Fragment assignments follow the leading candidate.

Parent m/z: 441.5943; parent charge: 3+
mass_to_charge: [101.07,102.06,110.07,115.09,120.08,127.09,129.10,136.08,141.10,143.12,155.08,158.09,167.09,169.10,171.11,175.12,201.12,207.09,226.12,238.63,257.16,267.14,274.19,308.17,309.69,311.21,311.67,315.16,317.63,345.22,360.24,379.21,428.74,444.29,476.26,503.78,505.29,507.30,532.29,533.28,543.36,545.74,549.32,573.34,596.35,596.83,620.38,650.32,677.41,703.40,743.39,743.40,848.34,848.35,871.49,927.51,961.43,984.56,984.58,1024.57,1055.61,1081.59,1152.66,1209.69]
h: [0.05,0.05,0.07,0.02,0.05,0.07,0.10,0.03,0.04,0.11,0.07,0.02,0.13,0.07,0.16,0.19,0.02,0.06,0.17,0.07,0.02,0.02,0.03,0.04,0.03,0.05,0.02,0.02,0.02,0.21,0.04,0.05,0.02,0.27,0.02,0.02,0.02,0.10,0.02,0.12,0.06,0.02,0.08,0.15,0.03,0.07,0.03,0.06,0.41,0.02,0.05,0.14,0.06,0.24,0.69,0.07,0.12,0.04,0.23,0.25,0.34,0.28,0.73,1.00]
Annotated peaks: 360.24 [y3], 507.30 [y4], 620.38 [y5], 677.41 [y6], 871.49 [y7], 984.58 [y8], 1055.61 [y9], 1152.66 [y10], 1209.69 [y11], 171.11 [b2], 703.40 [b7], 129.10 [y1-H2O], 596.83 [y11-NH3++], 143.12 [a2], 127.09 [int. GP-CO], 141.10 [int. PA-CO], 155.08 [int. GP], 169.10 [int. PA], 226.12 [int. GPA], 308.17 [int. LH[Carbamidomethyl]], 379.21 [int. ALH[Carbamidomethyl]], 476.26 [int. PALH[Carbamidomethyl]], 533.28 [int. PALH[Carbamidomethyl]G], 110.07 [immonium H], 120.08 [immonium F]
Sequence: IGPALH[Carbamidomethyl]GLFGRK (prob. 90%)
PTMs: carbamidomethylation on H6; Chemical formula: C61H99N19O14; Precursor error: -0.6 ppm; Share of listed intensity explained: 61%; Cleavages seen: 9 of 11; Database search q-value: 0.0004; Protein match: Cytochrome c (BJF96_g4246, A0A2J8FGF0); Taxon: Verticillium dahliae; Neutral mass: 1321.761 Da; Residues whose order the peaks leave open: G10-K12

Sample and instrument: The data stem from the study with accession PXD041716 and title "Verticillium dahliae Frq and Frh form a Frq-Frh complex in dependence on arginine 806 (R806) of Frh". Sample from Verticillium dahliae JR2. Sample conditions: strain: JR2; material: mycelium; medium: simulated xylem medium; time: 2 days; extract: GFP pull-down eluate. Protease for the digest: trypsin. The peptides were measured on Q Exactive HF. The software merged each recognised isotope cluster into one peak at charge 1.